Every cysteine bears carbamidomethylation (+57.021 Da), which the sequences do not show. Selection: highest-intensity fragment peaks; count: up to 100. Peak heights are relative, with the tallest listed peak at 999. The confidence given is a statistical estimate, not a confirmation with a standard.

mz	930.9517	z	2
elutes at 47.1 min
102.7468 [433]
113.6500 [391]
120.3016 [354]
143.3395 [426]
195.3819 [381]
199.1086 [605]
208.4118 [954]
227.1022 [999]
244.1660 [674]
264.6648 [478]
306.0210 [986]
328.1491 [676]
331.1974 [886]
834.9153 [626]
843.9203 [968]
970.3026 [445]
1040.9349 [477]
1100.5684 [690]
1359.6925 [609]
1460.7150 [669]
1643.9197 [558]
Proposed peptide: SSPETGTTGDVAWQISPK [probable]
Modified residues: none; Formula: C80H125N21O30; Calculated mass: 1859.8901 Da; Mass error: -0.7 ppm; From protein: Protein prune homolog 2 (PRUNE2, Q8WUY3); Protein's organism: Homo sapiens; Residues the ladder does not order: P3-T5, G6-T8, G9-I15, P17-K18
Fragment matches: y16^2 (843.92), y3 (331.20), y10 (1100.57), int(PET) (328.15), y2 (244.17), y16-H2O^2 (834.92), y13 (1359.69)

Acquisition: The sample material stems from Homo sapiens. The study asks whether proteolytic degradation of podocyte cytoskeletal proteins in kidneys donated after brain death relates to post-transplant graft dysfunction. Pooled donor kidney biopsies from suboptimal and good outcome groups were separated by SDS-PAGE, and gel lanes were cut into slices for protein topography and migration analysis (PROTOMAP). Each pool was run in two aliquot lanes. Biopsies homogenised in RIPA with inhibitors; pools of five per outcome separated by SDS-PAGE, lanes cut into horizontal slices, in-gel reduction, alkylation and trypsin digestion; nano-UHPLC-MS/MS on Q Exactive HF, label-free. The sample: run type: fraction series; material: kidney cortex biopsy, pooled; fraction: gel slice 03. The protein sample was treated with trypsin for digestion. The instrument in this experiment was Q Exactive HF.